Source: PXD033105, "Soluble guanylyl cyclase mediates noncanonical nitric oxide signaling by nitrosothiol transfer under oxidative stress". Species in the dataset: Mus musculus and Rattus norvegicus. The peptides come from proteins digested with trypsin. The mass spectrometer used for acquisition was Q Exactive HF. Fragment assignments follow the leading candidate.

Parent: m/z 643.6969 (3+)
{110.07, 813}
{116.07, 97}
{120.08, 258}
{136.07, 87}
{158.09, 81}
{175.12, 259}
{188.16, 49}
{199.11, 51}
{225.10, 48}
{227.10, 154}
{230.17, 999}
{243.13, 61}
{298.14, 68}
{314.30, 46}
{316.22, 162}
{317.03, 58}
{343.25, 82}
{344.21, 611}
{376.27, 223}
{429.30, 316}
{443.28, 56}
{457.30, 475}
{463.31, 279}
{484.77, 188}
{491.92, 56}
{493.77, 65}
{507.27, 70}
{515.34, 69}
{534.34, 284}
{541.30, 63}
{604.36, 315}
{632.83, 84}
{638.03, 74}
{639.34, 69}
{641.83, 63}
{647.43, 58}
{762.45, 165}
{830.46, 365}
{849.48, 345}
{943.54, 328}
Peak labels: {"376.27": "y1+ +K[TMT6plex]", "463.31": "y2+ +S", "534.34": "y3+ +A", "647.43": "y4+ +L", "762.45": "y5+ +D", "849.48": "y6+ +S", "493.77": "y7++ +H", "344.21": "b1+ +[TMT6plex]-N", "457.30": "b2+ +I", "604.36": "b3+ +F", "830.46": "b5+ +PE", "943.54": "b6+ +I", "641.83": "b9++ +HSD", "484.77": "y7-H2O++", "632.83": "b9-H2O++", "316.22": "a1+", "429.30": "a2+", "638.03": "p-NH3+++", "199.11": "PE-CO internal", "225.10": "HS internal", "227.10": "PE internal", "243.13": "EI internal", "110.07": "imm. H", "120.08": "imm. F", "230.17": "cleaved tag"}
Peptide: [TMT6plex]-NIFPEIHSDLASK[TMT6plex] - very high
Molecular formula: C82[13C]8H143N19[15N]2O25
Monoisotopic mass: 1928.0773 Da
Share of listed intensity explained: 85%
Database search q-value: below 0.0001
Source protein: Rho GTPase-activating protein 17 (Arhgap17, Q99N37)
Location: 827-839
Taxon: Rattus norvegicus
Neutral mass: 1928.069 Da